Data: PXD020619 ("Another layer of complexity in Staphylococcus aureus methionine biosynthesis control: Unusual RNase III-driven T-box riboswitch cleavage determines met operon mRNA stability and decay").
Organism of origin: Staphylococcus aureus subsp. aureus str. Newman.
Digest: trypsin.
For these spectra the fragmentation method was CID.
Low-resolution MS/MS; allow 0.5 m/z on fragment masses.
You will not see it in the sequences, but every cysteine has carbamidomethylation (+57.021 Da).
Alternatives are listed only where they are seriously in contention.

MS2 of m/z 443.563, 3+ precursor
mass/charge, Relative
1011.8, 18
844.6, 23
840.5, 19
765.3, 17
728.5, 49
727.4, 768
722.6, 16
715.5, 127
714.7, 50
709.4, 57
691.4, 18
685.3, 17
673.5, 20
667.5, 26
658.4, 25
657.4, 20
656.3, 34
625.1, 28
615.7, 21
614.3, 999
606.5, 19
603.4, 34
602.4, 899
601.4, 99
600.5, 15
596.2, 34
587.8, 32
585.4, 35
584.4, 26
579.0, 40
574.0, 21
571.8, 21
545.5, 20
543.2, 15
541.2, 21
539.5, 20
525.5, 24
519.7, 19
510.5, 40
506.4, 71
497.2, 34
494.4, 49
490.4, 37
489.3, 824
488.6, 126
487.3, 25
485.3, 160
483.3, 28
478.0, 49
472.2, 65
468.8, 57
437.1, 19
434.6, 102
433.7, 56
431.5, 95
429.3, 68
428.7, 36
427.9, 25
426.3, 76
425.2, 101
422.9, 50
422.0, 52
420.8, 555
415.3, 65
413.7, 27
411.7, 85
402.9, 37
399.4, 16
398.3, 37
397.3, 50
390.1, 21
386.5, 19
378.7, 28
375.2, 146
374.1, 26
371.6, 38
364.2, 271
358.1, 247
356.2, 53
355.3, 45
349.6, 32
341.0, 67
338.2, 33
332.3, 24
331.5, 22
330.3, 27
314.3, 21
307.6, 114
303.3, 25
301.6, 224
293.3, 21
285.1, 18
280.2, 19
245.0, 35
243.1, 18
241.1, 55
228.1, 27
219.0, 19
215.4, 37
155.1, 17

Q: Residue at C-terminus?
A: Lysine (K).

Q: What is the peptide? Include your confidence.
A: HFAEELLNGYK(+8), almost certain

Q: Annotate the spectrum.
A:
y5^2 301.6
b5^2 307.6
b3-H2O 338.2
b3 356.2
y6^2 or y3-NH3 358.1
b6^2 364.2
y3 375.2
b7-H2O^2 411.7
b7^2 420.8
y4-NH3 472.2
b4 485.3
y8^2 487.3
y4 489.3
y4 M+1 490.4
b9^2 506.4
y5 602.4
y5 M+1 603.4
b5 614.3
b6-H2O 709.4
y6 715.5
b6 727.4
b6 M+1 728.5
b7 840.5
y7 844.6

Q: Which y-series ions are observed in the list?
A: y3, y4, y5, y6, y7 and y8.